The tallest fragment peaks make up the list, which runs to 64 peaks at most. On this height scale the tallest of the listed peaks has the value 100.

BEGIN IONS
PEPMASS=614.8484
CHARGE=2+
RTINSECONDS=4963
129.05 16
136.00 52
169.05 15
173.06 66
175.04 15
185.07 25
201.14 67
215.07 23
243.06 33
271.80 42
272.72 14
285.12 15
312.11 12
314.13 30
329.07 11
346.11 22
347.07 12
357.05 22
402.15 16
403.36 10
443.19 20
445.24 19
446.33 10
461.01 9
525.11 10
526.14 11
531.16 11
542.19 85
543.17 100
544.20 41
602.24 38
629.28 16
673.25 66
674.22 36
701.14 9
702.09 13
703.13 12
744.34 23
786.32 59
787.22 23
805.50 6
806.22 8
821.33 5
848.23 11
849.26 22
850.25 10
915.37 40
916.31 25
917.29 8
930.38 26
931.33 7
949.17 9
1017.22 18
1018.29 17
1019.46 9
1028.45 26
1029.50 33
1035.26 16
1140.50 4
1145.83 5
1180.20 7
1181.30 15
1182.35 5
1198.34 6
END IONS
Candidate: SILEIAAELNR (very strong)
PTMs: none
Matched intensity: 37%
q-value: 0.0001
Precursor neutral mass: 1227.682 Da
Residues the ladder does not order: S1-I2, L9-N10
Peak annotations: 175.04 is y1; 402.15 is y3; 531.16 is y4; 602.24 is y5; 673.25 is y6; 786.32 is y7; 915.37 is y8; 1028.45 is y9; 201.14 is b2; 314.13 is b3; 443.19 is b4; 173.06 is a2; 674.22 is y6 isotope; 787.22 is y7 isotope; 916.31 is y8 isotope

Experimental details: Species sampled: Xenopus laevis. Peptides were produced with trypsin as the protease. Which instrument and fragmentation? Orbitrap Fusion and HCD. The fragment scans are low resolution (about ±0.5 m/z).